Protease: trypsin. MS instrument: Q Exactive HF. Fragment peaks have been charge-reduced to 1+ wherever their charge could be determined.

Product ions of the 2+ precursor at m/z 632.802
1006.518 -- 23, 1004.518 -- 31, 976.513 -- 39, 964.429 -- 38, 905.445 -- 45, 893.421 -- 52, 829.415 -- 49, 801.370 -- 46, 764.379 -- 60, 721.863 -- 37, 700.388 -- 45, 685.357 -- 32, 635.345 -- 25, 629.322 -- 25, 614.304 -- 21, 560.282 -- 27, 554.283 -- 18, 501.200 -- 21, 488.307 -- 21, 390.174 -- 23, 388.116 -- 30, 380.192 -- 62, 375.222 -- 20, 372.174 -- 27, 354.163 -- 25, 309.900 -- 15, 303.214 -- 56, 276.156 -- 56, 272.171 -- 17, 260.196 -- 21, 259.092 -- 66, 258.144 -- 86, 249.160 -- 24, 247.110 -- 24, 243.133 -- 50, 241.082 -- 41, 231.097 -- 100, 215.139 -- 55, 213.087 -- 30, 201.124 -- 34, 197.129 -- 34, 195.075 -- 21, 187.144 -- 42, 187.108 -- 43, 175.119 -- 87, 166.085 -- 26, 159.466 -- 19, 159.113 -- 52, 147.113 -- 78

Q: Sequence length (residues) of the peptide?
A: 10 residues in total.

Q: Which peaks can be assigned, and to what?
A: 147.113 is y1 | 276.156 is y2 | 375.222 is y3 | 488.307 is y4 | 635.345 is y5 | 764.379 is y6 | 893.421 is y7 | 1006.518 is y8 | 259.092 is b2 | 372.174 is b3 | 258.144 is y2-18 | 700.388 is y6-64 | 241.082 is b2-18 | 354.163 is b3-18 | 231.097 is a2

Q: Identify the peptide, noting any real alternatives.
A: EELEEM(ox)LVEK
Reliability: high
Other candidates: none